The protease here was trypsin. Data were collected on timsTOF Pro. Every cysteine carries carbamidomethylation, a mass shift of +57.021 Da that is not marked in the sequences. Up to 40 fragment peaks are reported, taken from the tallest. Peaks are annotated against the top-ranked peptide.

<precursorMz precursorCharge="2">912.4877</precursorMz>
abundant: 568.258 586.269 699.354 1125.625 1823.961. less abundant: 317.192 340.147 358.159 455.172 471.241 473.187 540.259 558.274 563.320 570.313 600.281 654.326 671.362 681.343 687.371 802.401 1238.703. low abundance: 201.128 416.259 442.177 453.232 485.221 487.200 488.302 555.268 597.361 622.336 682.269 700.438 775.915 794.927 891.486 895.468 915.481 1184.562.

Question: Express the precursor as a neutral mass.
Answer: The neutral mass is 1822.961 Da, from (m/z − 1.00728) × 2.

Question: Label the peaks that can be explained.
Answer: 317.19 is y3 +AAR; 416.26 is y4 +V; 687.37 is y7 +AEA; 802.40 is y8 +D; 915.48 is y9 +L; 1125.63 is y11 +PL; 563.32 is y11^2+; 1238.70 is y12 +L; 358.16 is b3 +EVE; 473.19 is b4 +D; 586.27 is b5 +L; 699.35 is b6 +L; 340.15 is b3-H2O; 455.17 is b4-H2O; 568.26 is b5-H2O; 681.34 is b6-H2O; 891.49 is b8-H2O; 558.27 is a5; 671.36 is a6; 1823.96 is parent; 471.24 is internal-EDLL

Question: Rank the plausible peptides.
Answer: EVEDLLPLLDAEAVAAR (very strong, 99%)

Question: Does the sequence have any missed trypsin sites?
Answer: There are none.

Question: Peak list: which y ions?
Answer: y3, y4, y7, y8, y9, y11 and y12.

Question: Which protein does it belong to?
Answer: Transcription termination/antitermination protein NusG (nusG, B2UQY7), residues 115 to 131.